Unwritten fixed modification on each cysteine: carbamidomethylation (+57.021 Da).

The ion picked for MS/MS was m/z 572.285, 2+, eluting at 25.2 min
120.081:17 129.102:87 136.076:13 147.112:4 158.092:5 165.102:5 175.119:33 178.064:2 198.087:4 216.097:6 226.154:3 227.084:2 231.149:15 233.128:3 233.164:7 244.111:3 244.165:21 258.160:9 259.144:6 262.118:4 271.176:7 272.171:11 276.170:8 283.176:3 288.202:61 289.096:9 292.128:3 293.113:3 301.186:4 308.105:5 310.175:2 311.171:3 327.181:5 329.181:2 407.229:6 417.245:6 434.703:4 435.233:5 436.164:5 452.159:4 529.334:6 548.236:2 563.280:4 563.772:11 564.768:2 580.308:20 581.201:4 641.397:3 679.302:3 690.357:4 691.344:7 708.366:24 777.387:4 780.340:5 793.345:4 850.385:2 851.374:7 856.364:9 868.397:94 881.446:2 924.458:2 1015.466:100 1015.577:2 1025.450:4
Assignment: KFCQYEIR
Certainty: very strong
Mods: only the fixed ones
Theoretical neutral mass: 1142.5543 Da
Protein: Phosphatidylethanolamine N-methyltransferase (CHO2, P05374)
Location: 156-163
Protein's organism: Saccharomyces cerevisiae
Precursor neutral mass: 1142.555 Da
Explained peaks: 175.119 y1 | 288.202 y2 | 417.245 y3 | 580.308 y4 | 708.366 y5 | 868.397 y6 | 434.703 y6(2+) | 1015.466 y7 | 276.170 b2 | 856.364 b6 | 158.092 y1-17 | 271.176 y2-17 | 690.357 y5-18 | 691.344 y5-17 | 850.385 y6-18 | 851.374 y6-17 | 258.160 b2-18 | 259.144 b2-17 | 563.280 prec-18(2+) | 563.772 prec-17(2+) | 289.096 internal CQ | 292.128 internal QY | 293.113 internal YE | 308.105 internal FC | 436.164 internal FCQ | 452.159 internal CQY | 581.201 internal CQYE | 120.081 F immonium | 136.076 Y immonium

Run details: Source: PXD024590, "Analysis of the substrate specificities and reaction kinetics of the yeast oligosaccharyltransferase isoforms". Sample species: Saccharomyces cerevisiae. The study compares the two isoforms of the yeast oligosaccharyltransferase complex, containing either Ost3p or Ost6p, purified from engineered strains that express only one isoform. Mass spectrometry of the purified complexes measured glycosylation site occupancy (after EndoH treatment) and site-specific glycan profiles on the complex glycoproteins Stt3p, Wbp1p and Ost1p. Kinetic assays with synthetic peptides and lipid-linked oligosaccharides were done separately by UPLC. Sample details: strain: BY4742 derivative; material: purified oligosaccharyltransferase complex; genotype: OST3 complex only (ost6 deletion, OST3 overexpression, OST4-1D4 tag); extract: tryptic peptides, EndoH deglycosylated. The enzyme used for digestion was trypsin. How were the spectra acquired? On Q Exactive, using HCD.